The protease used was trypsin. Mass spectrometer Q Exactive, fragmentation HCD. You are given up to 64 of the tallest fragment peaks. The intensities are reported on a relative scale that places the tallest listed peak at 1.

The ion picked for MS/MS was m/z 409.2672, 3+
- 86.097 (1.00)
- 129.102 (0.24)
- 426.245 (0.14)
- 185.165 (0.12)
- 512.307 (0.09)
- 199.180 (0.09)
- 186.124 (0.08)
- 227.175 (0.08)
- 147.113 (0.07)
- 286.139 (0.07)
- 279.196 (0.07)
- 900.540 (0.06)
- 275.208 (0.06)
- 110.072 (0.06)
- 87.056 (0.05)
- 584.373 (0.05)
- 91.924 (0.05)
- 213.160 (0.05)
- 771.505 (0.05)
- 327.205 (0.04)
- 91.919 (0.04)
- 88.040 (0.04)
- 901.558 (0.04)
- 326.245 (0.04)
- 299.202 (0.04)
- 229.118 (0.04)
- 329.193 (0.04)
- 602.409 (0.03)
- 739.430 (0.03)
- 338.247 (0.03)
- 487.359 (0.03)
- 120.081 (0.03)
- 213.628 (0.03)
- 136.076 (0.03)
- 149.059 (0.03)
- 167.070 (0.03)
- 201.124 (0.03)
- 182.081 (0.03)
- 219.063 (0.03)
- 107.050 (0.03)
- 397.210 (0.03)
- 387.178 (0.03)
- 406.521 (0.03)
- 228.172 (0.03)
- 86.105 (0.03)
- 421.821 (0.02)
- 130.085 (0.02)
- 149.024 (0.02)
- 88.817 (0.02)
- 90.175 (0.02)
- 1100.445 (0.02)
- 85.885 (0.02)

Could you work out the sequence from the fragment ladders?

The precursor sits at m/z 409.2672 with charge 3+, so the neutral mass is 1224.780 Da.

y series, reading in from the C-terminus, initial value water plus a proton (19.018):
y1 147.113: +128.095 = K
y2 275.208: +128.095 = K
y4 487.359: +212.151 = possibly L/I + V (order not shown)
y? 771.505: +284.146 = possibly F + H, or Q + R (order not shown)
y? 900.540: +129.035 = E
From: last y ion; to: whole peptide (MH+); difference: 325.25 = residues left unassigned

The b series goes from the N-terminus, and its starting value is a proton (1.007):
b2 227.175: +226.168 = perhaps L/I + L/I
b3 326.245: +99.070 = V
b? 512.307: +186.062 = possibly W, or A + D, or E + G (order not shown)
b? 739.430: +227.123 = possibly A + R, or L/I + N, or Q + V (order not shown)

b 512.307 plus y 771.505 differs from the neutral mass plus two protons by 57.02 = G

Reading, N- to C-terminus: (226.168 Da)VEG(227.123 Da)(212.151 Da)KK (unresolved stretches are given as masses).

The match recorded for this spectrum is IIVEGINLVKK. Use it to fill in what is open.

Gap 226.168 -> II (226.168)
Gap 227.123 -> IN (227.127)
Gap 212.151 -> LV (212.152)
Its calculated mass is 1224.781 Da, and the precursor gives 1224.780.

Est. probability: 99%
Explained peaks: 86.097 (immonium L/I), 87.056 (immonium N), 129.102 (y1-H2O), 130.085 (y1-NH3), 147.113 (y1), 185.165 (IV-CO internal), 199.180 (a2), 201.124 (VE-CO internal), 213.160 (IV internal), 227.175 (b2), 228.172 (VK internal), 229.118 (VE internal), 275.208 (y2), 286.139 (VEG internal), 326.245 (b3), 327.205 (NLV internal), 487.359 (y4), 512.307 (b5), 584.373 (y5-NH3), 739.430 (b7), 771.505 (y7), 900.540 (y8)